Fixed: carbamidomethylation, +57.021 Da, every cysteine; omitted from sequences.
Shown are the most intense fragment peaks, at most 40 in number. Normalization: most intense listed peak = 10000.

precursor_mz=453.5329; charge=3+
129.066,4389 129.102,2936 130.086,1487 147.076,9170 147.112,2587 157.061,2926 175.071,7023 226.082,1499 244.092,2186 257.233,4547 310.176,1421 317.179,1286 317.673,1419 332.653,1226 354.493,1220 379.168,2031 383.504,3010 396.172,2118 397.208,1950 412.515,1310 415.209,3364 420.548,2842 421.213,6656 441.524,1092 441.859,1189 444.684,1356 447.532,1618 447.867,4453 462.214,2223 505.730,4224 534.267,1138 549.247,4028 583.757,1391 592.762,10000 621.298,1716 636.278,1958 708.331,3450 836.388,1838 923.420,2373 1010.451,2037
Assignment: SSSSSSQSSHSYK (confident)
Molecular formula: C53H83N17O25
Error: +1.7 ppm
Explained intensity: 61%
Bonds covered: 12 of 12
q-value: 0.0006
Source protein: Thyroid hormone receptor-associated protein 3 (THRAP3, Q9Y2W1)
Organism: Homo sapiens
Neutral mass: 1357.577 Da
Assignments:
129.102: y1-H2O
130.086: y1-NH3
147.076: a2
147.112: y1
157.061: b2-H2O
175.071: b2
244.092: b3-H2O
310.176: y2
397.208: y3
447.532: precursor-H2O+++
462.214: y8++
505.730: y9++
534.267: y4
549.247: y10++
583.757: y11-H2O++
592.762: y11++
621.298: y5
636.278: y12++
708.331: y6
836.388: y7
923.420: y8
1010.451: y9

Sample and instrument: The origin of the sample is Homo sapiens. Sample details: strain: K562; material: whole cells; treatment: in vivo crosslinking with DSBSO; dose: 2 mM DSBSO; extract: DBCO bead affinity enrichment of crosslinked peptides, size exclusion fractionation; fraction: SEC fraction 10. Cleaved with trypsin. The measurements used Orbitrap Eclipse as the mass spectrometer and HCD for fragmentation.